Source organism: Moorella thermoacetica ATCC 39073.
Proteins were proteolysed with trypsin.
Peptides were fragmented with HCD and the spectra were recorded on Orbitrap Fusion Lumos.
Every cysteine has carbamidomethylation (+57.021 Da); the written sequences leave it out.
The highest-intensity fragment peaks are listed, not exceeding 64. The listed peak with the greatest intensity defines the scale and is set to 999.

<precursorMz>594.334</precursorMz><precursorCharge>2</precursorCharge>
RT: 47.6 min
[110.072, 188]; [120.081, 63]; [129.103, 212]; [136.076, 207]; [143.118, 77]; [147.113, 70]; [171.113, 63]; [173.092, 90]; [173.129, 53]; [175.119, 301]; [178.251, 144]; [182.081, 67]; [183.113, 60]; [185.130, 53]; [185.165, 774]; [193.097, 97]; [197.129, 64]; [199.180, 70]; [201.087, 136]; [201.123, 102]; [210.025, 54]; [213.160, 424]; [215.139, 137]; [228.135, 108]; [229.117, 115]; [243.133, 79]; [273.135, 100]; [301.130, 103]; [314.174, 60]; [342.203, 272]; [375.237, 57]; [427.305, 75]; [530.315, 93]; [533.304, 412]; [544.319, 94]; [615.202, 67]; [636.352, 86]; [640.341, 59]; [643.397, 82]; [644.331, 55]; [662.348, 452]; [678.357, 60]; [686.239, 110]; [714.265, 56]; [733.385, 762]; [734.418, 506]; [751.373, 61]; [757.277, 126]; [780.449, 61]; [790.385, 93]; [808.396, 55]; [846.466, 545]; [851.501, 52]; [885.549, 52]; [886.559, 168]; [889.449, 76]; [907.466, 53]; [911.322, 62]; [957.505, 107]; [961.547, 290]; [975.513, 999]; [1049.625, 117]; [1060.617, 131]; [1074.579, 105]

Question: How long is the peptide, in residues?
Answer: Peptide length = 11 residues.

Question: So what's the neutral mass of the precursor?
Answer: 1186.653 Da, i.e. (m/z − 1.00728) × 2.

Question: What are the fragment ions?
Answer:
m/z 175.119: y1
m/z 375.237: y3
m/z 533.304: y5
m/z 662.348: y6
m/z 733.385: y7
m/z 846.466: y8
m/z 975.513: y9
m/z 1074.579: y10
m/z 213.160: b2
m/z 342.203: b3
m/z 644.331: y6-18
m/z 957.505: y9-18
m/z 185.165: a2
m/z 173.092: int(AE-28)
m/z 173.129: int(SI-28)
m/z 183.113: int(SI-18)
m/z 185.130: int(LA)
m/z 201.087: int(AE)
m/z 201.123: int(SI)
m/z 215.139: int(EL-28)
m/z 229.117: int(VE)
m/z 243.133: int(EL)
m/z 314.174: int(ELA)

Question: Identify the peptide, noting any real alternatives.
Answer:
  LVELAEGTSIR 99%

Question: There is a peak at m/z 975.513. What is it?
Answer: m/z 975.513 is due to y9, that is, the last 9 residues (ELAEGTSIR), charge 1+.